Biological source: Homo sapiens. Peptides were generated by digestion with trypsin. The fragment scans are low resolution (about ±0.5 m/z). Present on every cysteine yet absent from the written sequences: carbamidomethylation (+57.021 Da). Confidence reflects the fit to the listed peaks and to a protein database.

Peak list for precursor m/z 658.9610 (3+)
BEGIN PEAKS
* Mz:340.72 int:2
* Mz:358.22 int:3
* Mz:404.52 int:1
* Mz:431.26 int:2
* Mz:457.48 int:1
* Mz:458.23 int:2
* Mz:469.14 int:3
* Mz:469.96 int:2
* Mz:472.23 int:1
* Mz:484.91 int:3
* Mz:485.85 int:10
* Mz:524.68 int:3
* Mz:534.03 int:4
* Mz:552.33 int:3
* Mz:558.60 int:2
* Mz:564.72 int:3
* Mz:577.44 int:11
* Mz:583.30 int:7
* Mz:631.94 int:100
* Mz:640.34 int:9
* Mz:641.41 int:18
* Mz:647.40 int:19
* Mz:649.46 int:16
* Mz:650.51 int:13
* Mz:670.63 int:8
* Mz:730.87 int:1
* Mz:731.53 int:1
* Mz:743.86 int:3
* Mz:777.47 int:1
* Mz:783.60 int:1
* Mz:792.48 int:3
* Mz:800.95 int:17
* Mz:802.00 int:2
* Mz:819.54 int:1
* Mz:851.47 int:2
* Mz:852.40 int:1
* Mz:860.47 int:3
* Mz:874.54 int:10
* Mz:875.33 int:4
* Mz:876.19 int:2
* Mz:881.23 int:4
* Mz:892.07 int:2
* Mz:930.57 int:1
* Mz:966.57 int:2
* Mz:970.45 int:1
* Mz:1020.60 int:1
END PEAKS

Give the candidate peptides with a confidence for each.
1) QVM[Oxidation]NM[Oxidation]WSEQEKETFR (confidence 0.99)

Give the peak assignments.
800.95: y12^2; 577.44: y9^2; 874.54: y13^2; 670.63: y10^2; 743.86: y11^2; 358.22: b3-17; 469.14: y7^2; 552.33: y4; 892.07: b14-18^2